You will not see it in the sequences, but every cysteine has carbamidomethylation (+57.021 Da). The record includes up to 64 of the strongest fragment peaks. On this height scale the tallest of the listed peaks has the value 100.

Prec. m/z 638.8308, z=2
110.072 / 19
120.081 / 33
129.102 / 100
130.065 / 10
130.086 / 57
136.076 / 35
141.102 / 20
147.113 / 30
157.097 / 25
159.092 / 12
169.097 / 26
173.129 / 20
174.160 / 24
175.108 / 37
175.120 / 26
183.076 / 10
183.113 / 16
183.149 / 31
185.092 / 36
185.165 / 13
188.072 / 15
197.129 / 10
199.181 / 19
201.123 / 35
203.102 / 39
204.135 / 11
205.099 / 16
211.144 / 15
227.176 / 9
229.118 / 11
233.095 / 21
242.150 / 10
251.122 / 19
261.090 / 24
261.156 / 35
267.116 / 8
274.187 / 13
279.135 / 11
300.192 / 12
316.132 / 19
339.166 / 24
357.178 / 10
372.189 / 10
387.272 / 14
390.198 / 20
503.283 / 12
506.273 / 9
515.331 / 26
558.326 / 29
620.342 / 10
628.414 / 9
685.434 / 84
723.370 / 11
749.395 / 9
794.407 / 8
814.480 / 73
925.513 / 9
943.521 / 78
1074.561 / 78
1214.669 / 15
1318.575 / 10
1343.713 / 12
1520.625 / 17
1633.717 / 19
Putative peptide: TTMEEGIQLVR
Confidence: 99%
Formula: C53H93N15O19S | Monoisotopic mass: 1275.6493 Da | Precursor error: -1.8 ppm | Protein match: RIKEN cDNA 2410002F23 gene (2410002F23Rik, Q3TE80) | Location: 116-126 | Species: Mus musculus | Observed mass: 1275.647 Da | Order not shown by the fragments: none
Interpreted peaks:
a2	175.108
y1	175.120
b2-H2O	185.092
b2	203.102
y2	274.187
b3-H2O	316.132
y3	387.272
y4	515.331
y5	628.414
y6	685.434
y7	814.480
y8-H2O	925.513
y8	943.521
y9	1074.561

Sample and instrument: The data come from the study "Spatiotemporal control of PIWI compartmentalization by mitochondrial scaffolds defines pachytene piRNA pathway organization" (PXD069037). The specimen is from Mus musculus. Experimental condition: material: testis; genotype: wild type; time: adult; extract: immunoprecipitate. Enzyme used for proteolysis: trypsin. The mass spectrometer was Q Exactive. Charge deconvolution was applied to those fragments whose charge was readable.